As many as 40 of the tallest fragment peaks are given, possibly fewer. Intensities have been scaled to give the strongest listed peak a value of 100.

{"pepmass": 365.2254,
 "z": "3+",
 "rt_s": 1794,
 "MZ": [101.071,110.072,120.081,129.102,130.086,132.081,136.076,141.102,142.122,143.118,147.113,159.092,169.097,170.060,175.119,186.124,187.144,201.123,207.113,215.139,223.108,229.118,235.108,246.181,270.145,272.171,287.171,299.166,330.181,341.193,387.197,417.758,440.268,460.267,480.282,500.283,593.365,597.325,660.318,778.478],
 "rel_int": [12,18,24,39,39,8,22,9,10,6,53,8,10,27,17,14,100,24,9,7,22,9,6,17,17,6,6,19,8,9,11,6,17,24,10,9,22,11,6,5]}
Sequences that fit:
1. TITK(cam)LSFVK (90%)
Modified residues: carbamidomethylation on K4
Monoisotopic mass: 1092.6543 Da
Error: +0.1 ppm
Matched intensity: 54%
Bonds covered: 6 of 8
Protein: Alpha-2-macroglobulin (A2M, P01023)
Species: Homo sapiens
Precursor neutral mass: 1092.654 Da
Annotated peaks:
m/z 120.081: imm(F)
m/z 129.102: y1-H2O
m/z 130.086: y1-NH3
m/z 147.113: y1
m/z 187.144: a2
m/z 201.123: internal-LS
m/z 207.113: internal-SF-CO
m/z 215.139: b2
m/z 235.108: internal-SF
m/z 246.181: y2
m/z 287.171: internal-TK(cam)
m/z 440.268: y7++
m/z 480.282: y4
m/z 593.365: y5
m/z 778.478: y6

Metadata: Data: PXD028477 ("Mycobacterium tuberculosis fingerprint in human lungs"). Species listed for the study: Homo sapiens and Mycobacterium tuberculosis H37Rv. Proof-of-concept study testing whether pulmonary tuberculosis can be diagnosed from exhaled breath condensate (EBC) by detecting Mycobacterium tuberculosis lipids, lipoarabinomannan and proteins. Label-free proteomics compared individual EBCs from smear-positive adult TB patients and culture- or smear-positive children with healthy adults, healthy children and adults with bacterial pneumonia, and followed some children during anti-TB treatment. Experimental condition: material: exhaled breath condensate; extract: total protein, trypsin digest. The proteins were cleaved with trypsin. The experiment used Q Exactive HF-X as its mass spectrometer.